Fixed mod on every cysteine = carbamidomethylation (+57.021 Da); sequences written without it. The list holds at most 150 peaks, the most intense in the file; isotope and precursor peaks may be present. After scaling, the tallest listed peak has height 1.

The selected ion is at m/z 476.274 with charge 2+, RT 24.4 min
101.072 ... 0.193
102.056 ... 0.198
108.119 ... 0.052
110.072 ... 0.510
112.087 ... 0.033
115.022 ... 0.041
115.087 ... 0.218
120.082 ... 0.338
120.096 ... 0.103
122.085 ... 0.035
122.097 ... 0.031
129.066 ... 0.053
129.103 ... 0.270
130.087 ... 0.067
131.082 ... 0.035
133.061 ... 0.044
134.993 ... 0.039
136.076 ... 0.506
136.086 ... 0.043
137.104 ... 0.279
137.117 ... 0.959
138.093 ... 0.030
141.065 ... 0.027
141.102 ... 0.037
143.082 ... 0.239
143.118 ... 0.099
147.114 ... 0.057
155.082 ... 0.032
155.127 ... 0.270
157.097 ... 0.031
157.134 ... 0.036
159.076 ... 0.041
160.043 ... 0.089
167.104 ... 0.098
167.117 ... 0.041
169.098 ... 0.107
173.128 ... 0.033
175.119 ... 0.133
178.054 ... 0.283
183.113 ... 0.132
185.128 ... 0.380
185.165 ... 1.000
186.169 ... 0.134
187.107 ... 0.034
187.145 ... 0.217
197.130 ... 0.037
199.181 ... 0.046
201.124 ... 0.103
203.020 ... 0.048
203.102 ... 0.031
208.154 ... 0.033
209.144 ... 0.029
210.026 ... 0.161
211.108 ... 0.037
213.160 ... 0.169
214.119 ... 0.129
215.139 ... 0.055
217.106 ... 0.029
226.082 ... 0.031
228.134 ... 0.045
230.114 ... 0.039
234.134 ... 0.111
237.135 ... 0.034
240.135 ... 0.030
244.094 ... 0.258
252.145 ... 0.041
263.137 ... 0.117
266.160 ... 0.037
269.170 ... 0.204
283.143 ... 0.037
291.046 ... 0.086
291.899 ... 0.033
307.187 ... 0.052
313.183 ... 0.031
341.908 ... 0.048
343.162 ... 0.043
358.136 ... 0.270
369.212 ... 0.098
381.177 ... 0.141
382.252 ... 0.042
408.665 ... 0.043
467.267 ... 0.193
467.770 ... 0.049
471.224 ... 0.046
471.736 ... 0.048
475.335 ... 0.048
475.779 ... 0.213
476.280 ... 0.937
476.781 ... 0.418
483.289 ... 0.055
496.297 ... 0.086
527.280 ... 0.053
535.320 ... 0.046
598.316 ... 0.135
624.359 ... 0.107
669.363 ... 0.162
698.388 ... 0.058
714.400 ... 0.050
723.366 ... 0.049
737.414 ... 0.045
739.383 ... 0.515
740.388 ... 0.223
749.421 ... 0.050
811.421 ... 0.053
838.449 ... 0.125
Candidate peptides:
#1 LVDQNLNK[Label:13C(6)15N(2)] - 0.99
Elemental formula: C34[13C]6H70N10[15N]2O14 | Intensity explained: 33% | Cleavages seen: 7 of 7 | From protein: SWI/SNF-related matrix-associated actin-dependent regulator of chromatin subfamily A member 5 (SMARCA5, O60264) | Observed mass: 950.533 Da
Ion assignments:
imm Q	101.072
y1-H2O	137.117
y1	155.127
a2	185.165
a2 isotope	186.169
b2	213.160
y4-NH3^2	240.135
y2-NH3	252.145
y2	269.170
VDQ internal	343.162
DQN internal	358.136
y3	382.252
parent-H2O^2	467.267
parent-H2O^2 isotope	467.770
y4	496.297
y5	624.359
y6	739.383
y6 isotope	740.388
y7	838.449

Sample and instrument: Recorded for this sample: organism: Homo sapiens; hepatitis C virus; strain: Huh7.5; material: cell lysate streptavidin pull-down; extract: biotinylated proteins, streptavidin enrichment, in-gel trypsin digest. Proteolysis was carried out with trypsin. Spectra were acquired by HCD fragmentation; the instrument was Q Exactive.